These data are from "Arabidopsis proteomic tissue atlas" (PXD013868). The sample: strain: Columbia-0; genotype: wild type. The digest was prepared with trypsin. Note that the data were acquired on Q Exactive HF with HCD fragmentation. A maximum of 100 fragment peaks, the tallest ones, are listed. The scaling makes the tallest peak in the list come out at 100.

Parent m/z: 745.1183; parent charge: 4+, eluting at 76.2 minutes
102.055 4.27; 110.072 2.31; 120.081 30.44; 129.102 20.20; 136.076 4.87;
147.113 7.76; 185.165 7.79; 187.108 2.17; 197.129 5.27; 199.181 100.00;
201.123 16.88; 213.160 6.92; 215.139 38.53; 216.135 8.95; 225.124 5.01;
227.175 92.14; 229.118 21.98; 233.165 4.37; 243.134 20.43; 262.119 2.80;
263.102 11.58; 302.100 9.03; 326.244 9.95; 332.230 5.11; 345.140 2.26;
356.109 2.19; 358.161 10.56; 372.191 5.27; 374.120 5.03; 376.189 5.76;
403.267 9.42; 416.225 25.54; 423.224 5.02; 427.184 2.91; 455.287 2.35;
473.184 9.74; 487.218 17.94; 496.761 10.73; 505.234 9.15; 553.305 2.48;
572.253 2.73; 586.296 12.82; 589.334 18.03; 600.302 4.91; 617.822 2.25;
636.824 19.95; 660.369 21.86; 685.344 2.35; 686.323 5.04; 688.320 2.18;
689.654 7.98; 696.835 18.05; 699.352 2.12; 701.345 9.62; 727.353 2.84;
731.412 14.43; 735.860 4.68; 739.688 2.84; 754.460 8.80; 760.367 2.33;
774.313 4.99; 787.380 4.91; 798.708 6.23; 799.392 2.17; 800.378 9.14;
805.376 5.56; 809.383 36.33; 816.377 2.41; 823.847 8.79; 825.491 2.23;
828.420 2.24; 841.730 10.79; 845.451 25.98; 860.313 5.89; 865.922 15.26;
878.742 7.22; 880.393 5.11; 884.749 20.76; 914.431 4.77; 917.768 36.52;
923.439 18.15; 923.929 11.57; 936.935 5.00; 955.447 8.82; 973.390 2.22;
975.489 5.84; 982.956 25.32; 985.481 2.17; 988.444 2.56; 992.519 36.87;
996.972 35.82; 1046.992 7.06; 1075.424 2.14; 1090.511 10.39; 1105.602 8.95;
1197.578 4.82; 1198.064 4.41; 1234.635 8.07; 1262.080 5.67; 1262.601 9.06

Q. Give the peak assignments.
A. 199.181 -> a_2 | 227.175 -> b_2 | 215.139 -> int(EI-28) | 992.519 -> y_10 | 917.768 -> y_25^3+ | 120.081 -> immonium F | 845.451 -> y_9 | 982.956 -> y_18^2+ | 229.118 -> int(VE) | 660.369 -> y_7 | 884.749 -> y_24^3+ | 243.134 -> int(EI) | 129.102 -> y_1-18 | 589.334 -> y_6 | 201.123 -> int(VE-28) | 731.412 -> y_8 | 841.730 -> y_23^3+ | 496.761 -> y_10^2+ | 358.161 -> int(VEE) | 1090.511 -> y_20^2+ | 326.244 -> b_3 | 403.267 -> y_4 | 216.135 -> int(SK) | 1105.602 -> y_11 | 955.447 -> y_26^3+ | 1234.635 -> y_12 | 185.165 -> int(LV-28) | 147.113 -> y_1 | 1046.992 -> y_19^2+ | 213.160 -> int(LV) | 798.708 -> y_22^3+ | 975.489 -> y_10-17 | 1262.080 -> y_23^2+ | 805.376 -> y_15^2+ | 332.230 -> y_3 | 374.120 -> int(EED) | 423.224 -> y_9^2+ | 225.124 -> int(EI-18) | 936.935 -> b_16^2+ | 1197.578 -> y_22^2+ | 102.055 -> immonium E | 727.353 -> y_20^3+ | 262.119 -> int(FN) | 553.305 -> y_11^2+ | 455.287 -> b_4 | 760.367 -> y_21^3+ | 345.140 -> int(SQE) | 617.822 -> y_12^2+ | 828.420 -> y_9-17 | 356.109 -> int(EED-18) | 187.108 -> int(VS) | 699.352 -> b_6

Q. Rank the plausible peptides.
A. ILVEEDVSKPEEC(+57.02)SQEIFNAAGEAGKK, probability 99%

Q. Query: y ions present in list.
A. y1, y3, y4, y6, y7, y8, y9, y10, y11, y12, y15, y18, y19, y20, y21, y22, y23, y24, y25 and y26.

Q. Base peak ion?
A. It is a_2 at m/z 199.181: the first 2 residues (IL), charge 1+, minus CO.